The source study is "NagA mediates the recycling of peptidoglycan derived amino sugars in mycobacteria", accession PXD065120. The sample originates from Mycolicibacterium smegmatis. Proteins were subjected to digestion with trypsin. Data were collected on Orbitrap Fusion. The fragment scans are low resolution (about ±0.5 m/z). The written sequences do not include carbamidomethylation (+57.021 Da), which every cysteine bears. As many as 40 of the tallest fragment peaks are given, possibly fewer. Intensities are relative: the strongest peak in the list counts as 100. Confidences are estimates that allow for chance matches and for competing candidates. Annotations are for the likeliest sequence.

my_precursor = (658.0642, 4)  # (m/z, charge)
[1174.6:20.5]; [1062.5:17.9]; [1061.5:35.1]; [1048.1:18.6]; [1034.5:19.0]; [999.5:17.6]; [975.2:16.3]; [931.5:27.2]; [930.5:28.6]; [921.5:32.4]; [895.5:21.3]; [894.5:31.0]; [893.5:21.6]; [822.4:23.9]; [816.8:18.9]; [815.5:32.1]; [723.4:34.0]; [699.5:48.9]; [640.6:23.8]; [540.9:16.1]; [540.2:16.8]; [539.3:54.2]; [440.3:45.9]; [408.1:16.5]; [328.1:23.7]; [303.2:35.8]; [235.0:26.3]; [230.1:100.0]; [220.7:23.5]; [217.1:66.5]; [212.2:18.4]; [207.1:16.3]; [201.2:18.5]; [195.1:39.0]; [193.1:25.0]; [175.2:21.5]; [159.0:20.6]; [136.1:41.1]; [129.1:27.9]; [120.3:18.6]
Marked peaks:
175.2	y1 +R
303.2	y2 +Q
440.3	y3 +H
220.7	y3^2
539.3	y4 +V
815.5	y6 +YL
408.1	y6^2
930.5	y7 +D
1061.5	y8 +M
1174.6	y9 +I
999.5	y16^2
1048.1	y17^2 +P
230.1	b2 +TQ
136.1	Imm-Y
540.2	y4 isotope
1062.5	y8 isotope
Candidate: TQFSAPDDEHEVVIMDYLVHQR
Match confidence: 99%
Next best: n/a
Molecular formula: C115H173N31O38S
Theoretical neutral mass: 2628.2279 Da
Share of listed intensity explained: 45%
Backbone bonds with an ion: 11 of 21
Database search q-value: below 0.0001
Source protein: acyl-CoA oxidase (MSMEG_4474, A0R0Q9)
Protein's organism: Mycolicibacterium smegmatis
Measured neutral mass: 2628.228 Da
Residues whose order the peaks leave open: T1-Q2, F3-A5, D7-V13, Y17-L18